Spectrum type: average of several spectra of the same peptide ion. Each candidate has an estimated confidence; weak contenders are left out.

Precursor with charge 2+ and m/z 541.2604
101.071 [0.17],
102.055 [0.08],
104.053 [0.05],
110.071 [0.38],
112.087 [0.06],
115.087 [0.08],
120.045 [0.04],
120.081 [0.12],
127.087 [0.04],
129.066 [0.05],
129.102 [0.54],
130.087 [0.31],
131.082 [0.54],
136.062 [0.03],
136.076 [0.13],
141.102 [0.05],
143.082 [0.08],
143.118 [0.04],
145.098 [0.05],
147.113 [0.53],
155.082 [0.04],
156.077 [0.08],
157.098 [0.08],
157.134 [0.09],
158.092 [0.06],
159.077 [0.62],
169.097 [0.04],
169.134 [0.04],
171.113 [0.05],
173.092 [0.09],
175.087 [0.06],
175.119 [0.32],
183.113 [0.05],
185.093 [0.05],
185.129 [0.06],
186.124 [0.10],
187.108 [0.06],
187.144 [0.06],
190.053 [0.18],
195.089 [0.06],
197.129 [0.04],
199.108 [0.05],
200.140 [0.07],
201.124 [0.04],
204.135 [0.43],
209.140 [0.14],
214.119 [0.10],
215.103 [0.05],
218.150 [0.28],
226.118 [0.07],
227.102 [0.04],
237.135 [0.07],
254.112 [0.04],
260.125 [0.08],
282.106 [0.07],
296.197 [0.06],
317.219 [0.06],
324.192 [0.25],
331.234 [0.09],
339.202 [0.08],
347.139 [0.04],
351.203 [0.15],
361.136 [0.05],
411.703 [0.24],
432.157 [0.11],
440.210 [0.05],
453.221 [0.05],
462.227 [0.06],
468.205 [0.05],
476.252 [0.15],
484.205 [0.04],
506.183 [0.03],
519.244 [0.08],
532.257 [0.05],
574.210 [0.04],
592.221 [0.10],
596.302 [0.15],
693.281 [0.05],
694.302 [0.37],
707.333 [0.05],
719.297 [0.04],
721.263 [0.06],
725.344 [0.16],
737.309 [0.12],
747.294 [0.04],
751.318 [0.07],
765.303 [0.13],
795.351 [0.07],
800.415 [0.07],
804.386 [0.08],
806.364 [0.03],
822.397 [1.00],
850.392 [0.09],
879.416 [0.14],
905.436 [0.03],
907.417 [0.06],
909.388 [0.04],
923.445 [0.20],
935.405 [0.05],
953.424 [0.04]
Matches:
1. SATPEQELGK + a sodium ion in place of a proton (+21.982 Da) (site open) - 99%
From protein: Phosphoenolpyruvate carboxylase (ppc, P00864) | Protein's organism: Escherichia coli
Fragment ions:
y1 +K 147.113
y2 +G 204.135
y3 +L 317.219
y5 +QE[Cation:Na] 596.302
y6 +E 725.344
y7 +P 822.397
y7++ 411.703
y8 +T 923.445
y8++ 462.227
b2 +SA 159.077
b3 +T 260.125
b7 765.303
b9 +LG 935.405
y1-H2O 129.102
y1-NH3 130.087
y2-H2O 186.124
y2-NH3 187.108
y6-H2O 707.333
y7-H2O 804.386
y8-H2O 905.436
y8-H2O++ 453.221
b5-H2O 468.205
b7-H2O 747.294
a2 131.082
a7 737.309
a9 907.417
p-H2O++ 532.257
LG-CO internal 143.118
AT-CO internal 145.098
AT-H2O internal 155.082
LG internal 171.113
AT internal 173.092
TP internal 199.108
PE internal 227.102
PEQE[Cation:Na] internal 506.183
imm Q 101.071
imm E 102.055

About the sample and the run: Sample from Escherichia coli. The spectra were recorded with HCD fragmentation.